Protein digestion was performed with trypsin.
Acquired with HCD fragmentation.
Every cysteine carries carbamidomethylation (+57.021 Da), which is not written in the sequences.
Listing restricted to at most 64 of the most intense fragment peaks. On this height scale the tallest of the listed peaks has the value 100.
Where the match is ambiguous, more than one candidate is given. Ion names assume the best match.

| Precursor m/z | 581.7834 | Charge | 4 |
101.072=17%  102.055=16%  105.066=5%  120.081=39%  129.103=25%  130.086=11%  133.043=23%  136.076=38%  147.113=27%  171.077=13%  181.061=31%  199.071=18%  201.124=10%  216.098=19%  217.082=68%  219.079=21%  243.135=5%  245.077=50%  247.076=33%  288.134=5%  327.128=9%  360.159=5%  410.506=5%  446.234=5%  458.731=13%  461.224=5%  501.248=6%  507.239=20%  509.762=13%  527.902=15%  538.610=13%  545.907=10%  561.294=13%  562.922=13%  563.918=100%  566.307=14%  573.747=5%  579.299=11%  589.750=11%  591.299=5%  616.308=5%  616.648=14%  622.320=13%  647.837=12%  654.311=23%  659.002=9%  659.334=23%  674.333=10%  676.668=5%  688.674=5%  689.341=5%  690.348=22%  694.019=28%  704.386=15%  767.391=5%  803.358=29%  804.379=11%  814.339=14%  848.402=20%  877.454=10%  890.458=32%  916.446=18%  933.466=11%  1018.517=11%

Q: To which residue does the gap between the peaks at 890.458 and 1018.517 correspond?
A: The gap amounts to 128.059; the matching residue is glutamine (Q) at residue mass 128.059.

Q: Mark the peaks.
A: 147.113: y1, 561.294: y4, 690.348: y5, 890.458: y7, 1018.517: y8, 509.762: y8 2+, 566.307: y9 2+, 647.837: y10 2+, 579.299: y14 3+, 622.320: y15 3+, 694.019: y17 3+, 245.077: b2, 129.103: y1-H2O, 130.086: y1-NH3, 501.248: y8-NH3 2+, 767.391: y12-NH3 2+, 217.082: a2, 101.072: immonium Q, 102.055: immonium E, 136.076: immonium Y

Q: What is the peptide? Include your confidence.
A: DESQEGKQQYLQSIEEREK
Estimated confidence: confident, 99%